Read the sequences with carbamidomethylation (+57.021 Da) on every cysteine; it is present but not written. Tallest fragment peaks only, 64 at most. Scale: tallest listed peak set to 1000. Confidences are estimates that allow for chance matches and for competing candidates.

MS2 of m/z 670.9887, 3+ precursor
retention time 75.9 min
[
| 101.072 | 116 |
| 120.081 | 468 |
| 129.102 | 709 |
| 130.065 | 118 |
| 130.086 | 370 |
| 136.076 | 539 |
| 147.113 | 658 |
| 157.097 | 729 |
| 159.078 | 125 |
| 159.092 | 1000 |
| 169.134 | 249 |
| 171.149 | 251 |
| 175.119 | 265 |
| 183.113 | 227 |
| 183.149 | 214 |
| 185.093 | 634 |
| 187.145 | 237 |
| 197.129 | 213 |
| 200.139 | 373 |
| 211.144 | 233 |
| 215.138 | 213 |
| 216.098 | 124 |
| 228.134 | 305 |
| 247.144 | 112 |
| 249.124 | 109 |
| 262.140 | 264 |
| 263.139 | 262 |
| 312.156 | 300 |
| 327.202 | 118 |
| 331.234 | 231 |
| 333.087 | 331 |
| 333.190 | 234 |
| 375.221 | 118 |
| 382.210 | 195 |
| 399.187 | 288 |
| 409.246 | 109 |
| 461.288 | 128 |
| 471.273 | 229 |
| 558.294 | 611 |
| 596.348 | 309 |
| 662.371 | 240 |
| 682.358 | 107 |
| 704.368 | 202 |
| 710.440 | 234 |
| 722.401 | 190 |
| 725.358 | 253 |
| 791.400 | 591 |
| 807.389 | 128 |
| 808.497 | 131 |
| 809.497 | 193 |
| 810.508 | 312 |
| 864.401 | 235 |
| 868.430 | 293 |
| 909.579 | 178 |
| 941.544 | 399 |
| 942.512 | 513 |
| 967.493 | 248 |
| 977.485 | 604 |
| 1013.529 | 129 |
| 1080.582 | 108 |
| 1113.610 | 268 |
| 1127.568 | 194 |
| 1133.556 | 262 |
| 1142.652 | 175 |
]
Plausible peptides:
#1 SPVDYGTSAGVWSQDKWK - 0.99
Formula: C91H131N23O29; Monoisotopic mass: 2009.9483 Da; Precursor mass error: -2.0 ppm; Explained intensity: 48%; Source protein: YTH domain-containing family protein 1 (YTHDF1, Q9BYJ9); Organism: Homo sapiens; Residues the ladder does not order: S1-P2, G6-A9, G10-V11, Q14-D15
Peaks accounted for:
[
| 101.072 | 116 | (immonium Q)
| 120.081 | 468 | (?)
| 129.102 | 709 | (y1-18)
| 130.065 | 118 | (?)
| 130.086 | 370 | (y1-17)
| 136.076 | 539 | (immonium Y)
| 147.113 | 658 | (y1)
| 157.097 | 729 | (a2)
| 159.078 | 125 | (?)
| 159.092 | 1000 | (immonium W)
| 169.134 | 249 | (?)
| 171.149 | 251 | (?)
| 175.119 | 265 | (?)
| 183.113 | 227 | (?)
| 183.149 | 214 | (?)
| 185.093 | 634 | (b2)
| 187.145 | 237 | (?)
| 197.129 | 213 | (?)
| 200.139 | 373 | (?)
| 211.144 | 233 | (?)
| 215.138 | 213 | (?)
| 216.098 | 124 | (int SAG)
| 228.134 | 305 | (int AGV)
| 247.144 | 112 | (?)
| 249.124 | 109 | (?)
| 262.140 | 264 | (?)
| 263.139 | 262 | (?)
| 312.156 | 300 | (int PVD)
| 327.202 | 118 | (?)
| 331.234 | 231 | (?)
| 333.087 | 331 | (?)
| 333.190 | 234 | (y2)
| 375.221 | 118 | (?)
| 382.210 | 195 | (?)
| 399.187 | 288 | (b4)
| 409.246 | 109 | (?)
| 461.288 | 128 | (y3)
| 471.273 | 229 | (?)
| 558.294 | 611 | (y4-18)
| 596.348 | 309 | (?)
| 662.371 | 240 | (?)
| 682.358 | 107 | (?)
| 704.368 | 202 | (y5)
| 710.440 | 234 | (?)
| 722.401 | 190 | (?)
| 725.358 | 253 | (y13^2)
| 791.400 | 591 | (y6)
| 807.389 | 128 | (?)
| 808.497 | 131 | (?)
| 809.497 | 193 | (?)
| 810.508 | 312 | (?)
| 864.401 | 235 | (y15^2)
| 868.430 | 293 | (?)
| 909.579 | 178 | (?)
| 941.544 | 399 | (?)
| 942.512 | 513 | (?)
| 967.493 | 248 | (?)
| 977.485 | 604 | (y7)
| 1013.529 | 129 | (?)
| 1080.582 | 108 | (?)
| 1113.610 | 268 | (?)
| 1127.568 | 194 | (?)
| 1133.556 | 262 | (y9)
| 1142.652 | 175 | (?)
]

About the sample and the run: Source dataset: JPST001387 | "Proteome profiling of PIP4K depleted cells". The sample was prepared from Homo sapiens. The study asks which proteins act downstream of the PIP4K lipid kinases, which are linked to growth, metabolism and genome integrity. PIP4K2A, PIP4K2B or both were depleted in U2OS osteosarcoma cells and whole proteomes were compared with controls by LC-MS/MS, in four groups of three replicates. Sample conditions: strain: U2OS; material: cells. Enzyme: trypsin. The instrument used was Q Exactive.